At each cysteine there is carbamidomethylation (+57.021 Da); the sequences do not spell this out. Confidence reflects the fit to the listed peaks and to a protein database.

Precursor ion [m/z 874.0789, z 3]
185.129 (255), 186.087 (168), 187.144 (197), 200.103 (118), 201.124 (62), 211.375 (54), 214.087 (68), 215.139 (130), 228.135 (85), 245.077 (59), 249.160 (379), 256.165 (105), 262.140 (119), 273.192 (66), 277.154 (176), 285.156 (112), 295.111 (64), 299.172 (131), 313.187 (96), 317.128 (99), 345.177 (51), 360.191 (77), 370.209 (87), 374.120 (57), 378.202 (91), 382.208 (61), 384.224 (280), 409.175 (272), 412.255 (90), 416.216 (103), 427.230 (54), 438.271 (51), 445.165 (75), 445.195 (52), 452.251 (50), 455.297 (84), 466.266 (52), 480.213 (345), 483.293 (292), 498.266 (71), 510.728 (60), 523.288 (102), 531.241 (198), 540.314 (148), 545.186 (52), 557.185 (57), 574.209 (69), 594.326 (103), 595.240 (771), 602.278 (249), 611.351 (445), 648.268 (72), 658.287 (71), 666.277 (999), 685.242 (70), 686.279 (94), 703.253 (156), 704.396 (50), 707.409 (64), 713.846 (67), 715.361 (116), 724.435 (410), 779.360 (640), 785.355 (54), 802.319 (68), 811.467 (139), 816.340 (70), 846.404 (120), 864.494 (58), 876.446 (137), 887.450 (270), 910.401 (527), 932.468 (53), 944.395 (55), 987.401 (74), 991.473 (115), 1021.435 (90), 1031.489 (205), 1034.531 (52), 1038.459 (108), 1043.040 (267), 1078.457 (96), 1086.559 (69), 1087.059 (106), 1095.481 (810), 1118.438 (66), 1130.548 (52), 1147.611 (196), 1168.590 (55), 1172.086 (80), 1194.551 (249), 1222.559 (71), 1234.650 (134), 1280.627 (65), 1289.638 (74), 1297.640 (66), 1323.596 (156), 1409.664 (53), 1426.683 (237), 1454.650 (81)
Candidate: AIAQVGAISAGNDEEVGQMIAN[+0.9840]AM[+15.9949]DK
Confidence: 0.99
Modifications: deamidation on N22 and oxidation on M24 | Precursor mass error: -0.3 ppm | Bond coverage: 20 of 25 | Protein's organism: Synechocystis sp. | Order not fixed by the main ion series: A1-I2, A10-D13, D25-K26
Assigned peaks: 185.129 b(2), 186.087 internal GQ, 200.103 internal AQ, 201.124 internal IS, 228.135 internal QV, 245.077 internal DE, 256.165 b(3), 262.140 y(2), 285.156 internal QVG, 299.172 internal AQV, 313.187 internal IAQ, 317.128 internal GQM, 345.177 y(3)-CH4SO, 374.120 internal DEE, 384.224 b(4), 409.175 y(3), 412.255 internal IAQV, 416.216 y(4)-CH4SO, 455.297 a(5), 466.266 b(5)-NH3, 480.213 y(4), 483.293 b(5), 510.728 y(9)-H2O++, 523.288 b(6)-NH3, 531.241 y(5)-CH4SO, 540.314 b(6), 594.326 b(7)-NH3, 595.240 y(5), 602.278 y(6)-CH4SO, 611.351 b(7), 648.268 y(6)-H2O, 666.277 y(6), 707.409 b(8)-NH3, 715.361 y(7)-CH4SO, 724.435 b(8), 779.360 y(7), 811.467 b(9), 846.404 y(8)-CH4SO, 864.494 b(10)-H2O, 910.401 y(8), 1021.435 y(9)-NH3, 1031.489 y(10)-CH4SO, 1038.459 y(9), 1078.457 y(10)-NH3, 1095.481 y(10), 1130.548 y(11)-CH4SO, 1168.590 b(13), 1194.551 y(11), 1297.640 b(14), 1323.596 y(12), 1409.664 b(15)-NH3, 1426.683 b(15)

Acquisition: The sample material stems from Synechocystis sp. PCC 6803 substr. GT-I. Sample details: strain: PCC 6803 substrain GT-I; material: cells; medium: BG-11; setting: turbidostat photobioreactor, artificial day-night light regime, 7% CO2. For digestion, trypsin was used. Peptides were fragmented with HCD and the spectra were recorded on Q Exactive HF.